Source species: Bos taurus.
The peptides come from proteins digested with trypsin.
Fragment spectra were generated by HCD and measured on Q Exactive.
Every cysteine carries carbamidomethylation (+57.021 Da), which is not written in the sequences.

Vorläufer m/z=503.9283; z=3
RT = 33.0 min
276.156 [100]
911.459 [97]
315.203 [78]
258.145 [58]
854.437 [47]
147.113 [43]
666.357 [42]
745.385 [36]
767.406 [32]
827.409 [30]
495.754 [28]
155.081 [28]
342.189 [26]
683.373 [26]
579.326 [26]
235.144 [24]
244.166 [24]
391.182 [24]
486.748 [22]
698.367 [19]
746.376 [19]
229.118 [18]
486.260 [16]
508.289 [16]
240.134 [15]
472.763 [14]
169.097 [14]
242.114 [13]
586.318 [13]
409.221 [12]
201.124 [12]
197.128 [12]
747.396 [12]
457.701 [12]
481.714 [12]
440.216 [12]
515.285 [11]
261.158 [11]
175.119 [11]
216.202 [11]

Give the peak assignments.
{"147.113": "y1 +K", "244.166": "y2 +P", "515.285": "y5 +AAE", "258.145": "y5^2", "586.318": "y6 +A", "683.373": "y7 +P", "342.189": "y7^2", "698.367": "b6", "827.409": "b7 +E", "240.134": "internal PAA", "440.216": "internal PAAAE"}

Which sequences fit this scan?
MLREPAEPAAAEPK (0.98)